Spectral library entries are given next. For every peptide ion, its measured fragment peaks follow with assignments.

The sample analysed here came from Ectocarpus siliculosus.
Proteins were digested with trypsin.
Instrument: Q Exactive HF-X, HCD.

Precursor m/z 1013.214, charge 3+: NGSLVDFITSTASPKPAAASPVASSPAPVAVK
226.155 = 31 (int. PK);
240.134 = 12 (int. PAA);
241.093 = 82 (b3-H2O);
259.103 = 49 (b3);
268.165 = 21 (int. PVA);
317.217 = 16 (y3);
354.177 = 68 (b4-H2O);
355.163 = 11 (b4-NH3);
372.187 = 42 (b4);
444.283 = 22;
454.228 = 23 (b5-NH3);
471.256 = 19 (b5);
513.339 = 47 (y5);
536.321 = 15 (int. PKPAAA);
561.829 = 23 (y12++);
568.271 = 12 (b6-H2O);
586.282 = 18 (b6);
623.352 = 30;
681.430 = 69 (y7);
710.385 = 14;
715.348 = 18 (b7-H2O);
716.330 = 17 (b7-NH3);
733.365 = 27;
760.431 = 11 (y17++);
760.928 = 13 (y17++ iso1);
768.474 = 27;
829.413 = 13 (b8-NH3);
846.437 = 18 (b8);
855.495 = 50 (y9);
861.927 = 12;
873.001 = 27 (y19++);
916.528 = 22 (y20++);
917.016 = 22;
926.532 = 63 (y10);
933.496 = 12;
952.038 = 14 (y21++);
981.527 = 11;
981.937 = 15;
1002.557 = 21 (y22++);
1025.601 = 17 (y11);
1046.073 = 38 (y23++);
1056.563 = 12 (b22++);
1070.549 = 12;
1071.505 = 11;
1096.601 = 88 (y24++);
1117.614 = 18;
1122.651 = 90 (y12);
1153.149 = 48 (y25++);
1154.621 = 11;
1188.636 = 17;
1209.678 = 30 (y13);
1226.683 = 33 (y26++);
1275.671 = 17 (y27-NH3++);
1280.729 = 15 (y14);
1284.189 = 100 (y27++);
1333.724 = 51 (y28++);
1384.784 = 19;
1390.306 = 16;
1390.762 = 30;
1519.846 = 41 (y17);
1555.848 = 19;
1745.003 = 14 (y19);
1915.990 = 11 (b20);
1916.970 = 12
Certainty: 0.99

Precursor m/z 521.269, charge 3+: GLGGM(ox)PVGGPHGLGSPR
110.072 = 20 (H immonium);
120.081 = 24;
129.102 = 23;
130.087 = 9;
136.076 = 9;
143.118 = 74 (a2);
145.097 = 29;
147.113 = 14;
149.045 = 5;
166.087 = 7;
167.056 = 7;
169.134 = 19 (int. PV-CO);
171.113 = 20 (b2);
171.149 = 5;
173.092 = 15;
175.119 = 16 (y1);
183.114 = 6;
184.108 = 5;
187.144 = 10;
197.129 = 11 (int. PV);
200.104 = 7 (y4-NH3++);
200.139 = 5 (a3);
201.124 = 7;
209.141 = 13;
212.103 = 21 (int. GGP);
215.138 = 6;
218.151 = 6;
219.150 = 28;
228.134 = 6 (b3);
237.135 = 9;
244.167 = 5;
247.145 = 6;
262.086 = 15 (int. GGM(ox));
299.062 = 16;
301.060 = 23;
340.199 = 7;
341.220 = 9;
357.201 = 11;
368.193 = 10 (b5-CH4SO);
399.211 = 30;
414.725 = 5;
416.219 = 9;
417.034 = 9;
443.233 = 5;
467.747 = 30 (y10++);
488.252 = 5;
500.250 = 8;
517.283 = 12 (y11++);
565.808 = 100 (y12++);
586.324 = 45;
629.290 = 5;
639.336 = 7;
663.872 = 6;
664.350 = 20 (y15-CH4SO++);
696.347 = 12 (y15++);
700.361 = 6;
713.395 = 24;
742.368 = 5;
797.417 = 28;
820.449 = 8 (y8);
828.425 = 9;
877.467 = 5 (y9);
934.486 = 21 (y10);
1130.608 = 10 (y12)
Certainty: 0.99